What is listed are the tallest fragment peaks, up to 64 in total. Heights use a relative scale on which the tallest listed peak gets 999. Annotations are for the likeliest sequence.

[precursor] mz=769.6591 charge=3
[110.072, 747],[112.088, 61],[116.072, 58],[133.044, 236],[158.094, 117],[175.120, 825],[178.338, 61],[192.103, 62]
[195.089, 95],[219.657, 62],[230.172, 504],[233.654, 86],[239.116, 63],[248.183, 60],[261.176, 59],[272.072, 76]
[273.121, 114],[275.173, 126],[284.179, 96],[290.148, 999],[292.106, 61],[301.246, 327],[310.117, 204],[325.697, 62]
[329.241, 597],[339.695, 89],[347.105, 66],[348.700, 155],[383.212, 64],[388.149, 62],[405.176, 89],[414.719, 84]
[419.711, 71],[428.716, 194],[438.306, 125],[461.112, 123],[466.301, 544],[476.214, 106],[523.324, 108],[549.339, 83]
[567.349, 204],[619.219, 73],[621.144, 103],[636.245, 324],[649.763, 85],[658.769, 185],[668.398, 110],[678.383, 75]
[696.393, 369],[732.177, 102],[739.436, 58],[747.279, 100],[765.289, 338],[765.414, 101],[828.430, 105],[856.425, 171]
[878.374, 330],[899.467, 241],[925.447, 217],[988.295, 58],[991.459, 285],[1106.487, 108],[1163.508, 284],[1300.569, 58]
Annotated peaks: {"110.072": "H immonium", "112.088": "R-NH3 immonium", "133.044": "C(cam) immonium", "158.094": "y1-NH3", "175.120": "y1", "195.089": "HG internal", "230.172": "intact tag", "233.654": "b2++", "239.116": "HT internal", "273.121": "y2-NH3", "275.173": "b3-H2O++", "284.179": "b3++", "290.148": "y2", "301.246": "a1", "310.117": "y5-NH3++", "329.241": "b1", "339.695": "b4-H2O++", "347.105": "C(cam)AD internal", "348.700": "b4++", "388.149": "y3-NH3", "405.176": "y3", "419.711": "b5-H2O++", "428.716": "b5++", "438.306": "a2", "461.112": "C(triox)HGD internal", "466.301": "b2", "476.214": "y4", "549.339": "b3-H2O", "567.349": "b3", "619.219": "y5-NH3", "636.245": "y5", "649.763": "b9-H2O++", "658.769": "b9++", "668.398": "a4", "678.383": "b4-H2O", "696.393": "b4", "747.279": "y6-H2O", "765.289": "y6", "828.430": "a5", "856.425": "b5", "878.374": "y7", "991.459": "y8", "1106.487": "y9", "1163.508": "y10", "1300.569": "y11"}
Peptide call: (tmt)-VHTEC(cam)C(triox)HGDLLEC(cam)ADDR (90%)
PTMs: a TMT 6/10/11-plex tag on the N-terminus, carbamidomethylation on C5, trioxidation on C6 and carbamidomethylation on C13
Mass error: -0.4 ppm
Matched intensity: 86%
Backbone bonds with an ion: 16 of 16
Species: Homo sapiens

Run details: Species listed for the study: Homo sapiens and Rattus norvegicus. Digestion protease: trypsin. Fragmentation: HCD; instrument: Orbitrap Fusion Lumos.